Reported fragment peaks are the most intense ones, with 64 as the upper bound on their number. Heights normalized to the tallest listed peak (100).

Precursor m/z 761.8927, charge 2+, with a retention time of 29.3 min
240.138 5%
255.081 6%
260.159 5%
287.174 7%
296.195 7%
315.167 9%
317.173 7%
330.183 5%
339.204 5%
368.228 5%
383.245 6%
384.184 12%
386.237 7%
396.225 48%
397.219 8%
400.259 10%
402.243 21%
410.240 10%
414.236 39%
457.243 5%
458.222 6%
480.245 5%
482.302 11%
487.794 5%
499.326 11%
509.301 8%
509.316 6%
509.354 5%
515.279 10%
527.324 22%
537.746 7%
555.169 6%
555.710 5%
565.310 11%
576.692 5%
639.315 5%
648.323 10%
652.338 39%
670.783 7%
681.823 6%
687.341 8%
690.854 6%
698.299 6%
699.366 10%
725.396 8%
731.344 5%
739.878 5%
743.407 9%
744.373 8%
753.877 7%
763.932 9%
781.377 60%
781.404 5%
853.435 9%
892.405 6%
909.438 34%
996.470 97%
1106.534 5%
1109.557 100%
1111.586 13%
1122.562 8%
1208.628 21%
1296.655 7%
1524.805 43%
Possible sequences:
  GAVSVISQESYINR - 0.99
Mods: none
Formula: C65H107N19O23
Calculated monoisotopic mass: 1521.7787 Da
Mass error: -5.2 ppm
Cleavages seen: 9 of 13
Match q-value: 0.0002
Protein: TonB dependent receptor (CCNA_03615, A0A0H3CDK2)
Protein positions: 64-77
Protein's organism: Caulobacter vibrioides
Precursor neutral mass: 1521.771 Da
Peptide ends: one end was not made by the enzyme
Fragment annotation: 315.167 (b4); 386.237 (a5); 396.225 (b5-H2O); 402.243 (y3); 414.236 (b5); 458.222 (internal ISQE); 499.326 (a6); 509.301 (b6-H2O); 527.324 (b6); 565.310 (y4); 639.315 (y11-H2O++); 648.323 (y11++); 652.338 (y5); 725.396 (b8-NH3); 781.377 (y6); 853.435 (b9-H2O); 892.405 (y7-NH3); 909.438 (y7); 996.470 (y8); 1109.557 (y9); 1208.628 (y10)

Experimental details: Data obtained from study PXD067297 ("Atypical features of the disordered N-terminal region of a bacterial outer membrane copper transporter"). The biological source of the sample is Caulobacter vibrioides NA1000. Experimental condition: strain: NA1000; medium: PYE. The peptides come from proteins digested with trypsin. Instrument: timsTOF Pro.